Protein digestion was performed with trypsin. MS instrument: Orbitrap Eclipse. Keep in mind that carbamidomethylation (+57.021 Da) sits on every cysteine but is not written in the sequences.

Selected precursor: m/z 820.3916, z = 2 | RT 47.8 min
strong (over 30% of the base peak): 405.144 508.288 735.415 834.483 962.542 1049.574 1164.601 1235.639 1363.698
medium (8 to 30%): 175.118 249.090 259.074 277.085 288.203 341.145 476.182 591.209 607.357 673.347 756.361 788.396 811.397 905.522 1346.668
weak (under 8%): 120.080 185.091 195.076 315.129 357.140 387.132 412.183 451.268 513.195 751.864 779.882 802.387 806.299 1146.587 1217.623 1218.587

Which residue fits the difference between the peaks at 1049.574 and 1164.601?
Gap of 115.027 observed, consistent with residue mass 115.027 for aspartate (D).

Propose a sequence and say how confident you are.
M[Oxidation]EQADSGAVQVGYIR
P(correct): 0.99

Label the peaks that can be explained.
y1 = 175.118, y2 = 288.203, y3 = 451.268, y4 = 508.288, y5 = 607.357, y6 = 735.415, y7 = 834.483, y8 = 905.522, y9 = 962.542, y10 = 1049.574, y11 = 1164.601, y12 = 1235.639, y13 = 1363.698, b2 = 277.085, b3 = 405.144, b4 = 476.182, b5 = 591.209, b8 = 806.299, y11-H2O = 1146.587, y12-H2O = 1217.623, y13-NH3 = 1346.668, y13-H2O++ = 673.347, b2-H2O = 259.074, b3-CH4SO = 341.145, b3-H2O = 387.132, b4-CH4SO = 412.183, a2 = 249.090, prec-CH4SO++ = 788.396, internal QAD = 315.129